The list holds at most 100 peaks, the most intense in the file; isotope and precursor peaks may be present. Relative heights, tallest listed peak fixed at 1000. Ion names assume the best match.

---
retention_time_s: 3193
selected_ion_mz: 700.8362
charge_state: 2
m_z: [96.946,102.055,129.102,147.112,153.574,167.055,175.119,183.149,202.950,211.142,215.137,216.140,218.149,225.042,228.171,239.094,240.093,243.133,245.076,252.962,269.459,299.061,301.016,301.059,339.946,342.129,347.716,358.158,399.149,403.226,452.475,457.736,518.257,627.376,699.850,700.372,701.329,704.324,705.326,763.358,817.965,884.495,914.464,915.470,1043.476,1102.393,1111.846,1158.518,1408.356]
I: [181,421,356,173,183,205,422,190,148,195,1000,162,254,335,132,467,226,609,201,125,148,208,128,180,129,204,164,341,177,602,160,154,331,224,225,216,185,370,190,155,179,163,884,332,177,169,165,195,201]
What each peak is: immonium E = 102.06, y1-H2O = 129.10, y1 = 147.11, internal PL-CO = 183.15, internal PL = 211.14, a2 = 215.14, a2 isotope = 216.14, y2 = 218.15, b2 = 243.13, internal ED = 245.08, internal DEP = 342.13, b3 = 358.16, y4 = 403.23, y8 2+ = 457.74, y5 = 518.26, y6 = 704.32, y6 isotope = 705.33, y8 = 914.46, y8 isotope = 915.47, y10 = 1158.52
Call: LEDEPLWDGQAK
Estimated probability: 0.99
Formula: C62H93N15O22
Calculated monoisotopic mass: 1399.6620 Da
Error: -2.9 ppm
Protein match: Alternative thymidylate synthase-like protein (NITMOv2_4862, A0A0K2GJU8)
Location: 84-95
Taxon: Nitrospira moscoviensis
Measured neutral mass: 1399.658 Da
Residues whose order the peaks leave open: L1-E2, P5-L6, G9-Q10

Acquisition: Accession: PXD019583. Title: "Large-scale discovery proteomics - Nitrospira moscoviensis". Sample from Nitrospira moscoviensis. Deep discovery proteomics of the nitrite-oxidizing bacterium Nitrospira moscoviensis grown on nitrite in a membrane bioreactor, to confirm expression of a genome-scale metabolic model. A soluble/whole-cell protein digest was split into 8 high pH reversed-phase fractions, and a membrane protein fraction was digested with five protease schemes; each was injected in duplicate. Recorded for this sample: run type: fraction series; strain: M-1; genome: NZ_CP011801.1; material: cells; medium: NOB mineral salts medium with nitrite; setting: membrane bioreactor, steady state; extract: soluble protein fraction, high pH reversed-phase fractionated; fraction: high pH fraction 2. Peptides were produced with trypsin as the protease. These spectra were measured on Q Exactive.